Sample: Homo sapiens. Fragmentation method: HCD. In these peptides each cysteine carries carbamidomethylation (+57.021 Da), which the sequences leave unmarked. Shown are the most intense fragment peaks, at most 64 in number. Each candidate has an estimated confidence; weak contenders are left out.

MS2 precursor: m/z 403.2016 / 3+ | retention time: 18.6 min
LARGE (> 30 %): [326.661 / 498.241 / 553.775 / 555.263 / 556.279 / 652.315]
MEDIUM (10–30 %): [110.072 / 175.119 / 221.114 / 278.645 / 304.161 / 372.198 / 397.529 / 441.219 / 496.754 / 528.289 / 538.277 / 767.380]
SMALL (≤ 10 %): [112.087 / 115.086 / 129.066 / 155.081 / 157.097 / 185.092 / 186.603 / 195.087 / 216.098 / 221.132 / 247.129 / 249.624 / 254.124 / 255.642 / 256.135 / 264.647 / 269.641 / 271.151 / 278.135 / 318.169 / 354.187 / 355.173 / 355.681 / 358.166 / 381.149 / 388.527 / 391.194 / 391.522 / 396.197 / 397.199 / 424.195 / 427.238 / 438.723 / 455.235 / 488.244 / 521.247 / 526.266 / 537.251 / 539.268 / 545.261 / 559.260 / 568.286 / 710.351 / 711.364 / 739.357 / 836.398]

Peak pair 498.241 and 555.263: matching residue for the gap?
Delta = 57.022; match: glycine (G) (residue mass 57.021).

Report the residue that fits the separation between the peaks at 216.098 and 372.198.
Peak-to-peak difference 156.100; matches arginine (R), residue mass 156.101.

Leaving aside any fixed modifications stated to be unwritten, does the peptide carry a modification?
No.

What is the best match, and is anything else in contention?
{"TNRPSPGGHER": "99%"}

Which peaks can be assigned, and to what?
110.072 [immonium H], 112.087 [immonium R-NH3], 155.081 [PG internal], 157.097 [PS-CO internal], 175.119 [y1], 185.092 [PS internal], 186.603 [b3²⁺], 195.087 [GH internal], 216.098 [b2], 221.114 [y3²⁺], 249.624 [y4²⁺], 269.641 [b5-H2O²⁺], 271.151 [NR internal], 278.135 [y5²⁺], 278.645 [b5²⁺], 304.161 [y2], 318.169 [b6-H2O²⁺], 326.661 [y6²⁺], 354.187 [b3-H2O], 355.173 [b3-NH3], 355.681 [b7²⁺], 372.198 [b3], 381.149 [GGHE internal], 397.199 [parent-H2O³⁺], 397.529 [parent-NH3³⁺], 424.195 [y3-NH3], 441.219 [y3], 455.235 [NRPS internal], 488.244 [y9-NH3²⁺], 496.754 [y9²⁺], 498.241 [y4], 528.289 [a5], 537.251 [y5-H2O], 538.277 [b5-H2O], 545.261 [y10-NH3²⁺], 553.775 [y10²⁺], 555.263 [y5], 556.279 [b5], 652.315 [y6], 710.351 [b7], 767.380 [b8], 836.398 [y8]